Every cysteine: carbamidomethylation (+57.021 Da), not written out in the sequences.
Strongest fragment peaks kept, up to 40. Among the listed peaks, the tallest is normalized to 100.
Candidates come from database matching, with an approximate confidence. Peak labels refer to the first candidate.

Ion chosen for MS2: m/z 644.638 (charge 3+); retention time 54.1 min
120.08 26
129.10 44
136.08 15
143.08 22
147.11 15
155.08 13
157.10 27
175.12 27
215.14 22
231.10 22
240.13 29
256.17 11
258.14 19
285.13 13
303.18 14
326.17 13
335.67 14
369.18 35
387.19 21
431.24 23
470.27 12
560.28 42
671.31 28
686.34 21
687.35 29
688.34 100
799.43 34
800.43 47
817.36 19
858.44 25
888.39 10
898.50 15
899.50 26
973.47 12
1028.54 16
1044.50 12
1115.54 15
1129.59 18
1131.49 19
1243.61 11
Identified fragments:
120.08 immonium F
143.08 b1
175.12 y1
285.13 internal FH
303.18 y2
335.67 y5-H2O^2
431.24 y3
560.28 y4
671.31 y5-NH3
688.34 y5
817.36 b6
858.44 y7
888.39 b7
973.47 y8
1044.50 y9
1115.54 y10
1131.49 b10
1243.61 y11
First choice: (carb)-VFDFHQAADGIQEQQR
How sure: 99%
Matched intensity: 46%
Backbone bonds with an ion: 12 of 15
Species: Homo sapiens
Neutral mass: 1930.892 Da
Stretches of unproven order: F2-H5

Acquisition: This sample is of Homo sapiens origin. Sample details: clinical group: histologically normal; time: adult; material: monocytes; extract: basic reversed-phase peptide fractionation; method: basic reversed-phase fractionation, LTQ Orbitrap Elite; fraction: 10. Precursors were fragmented using HCD.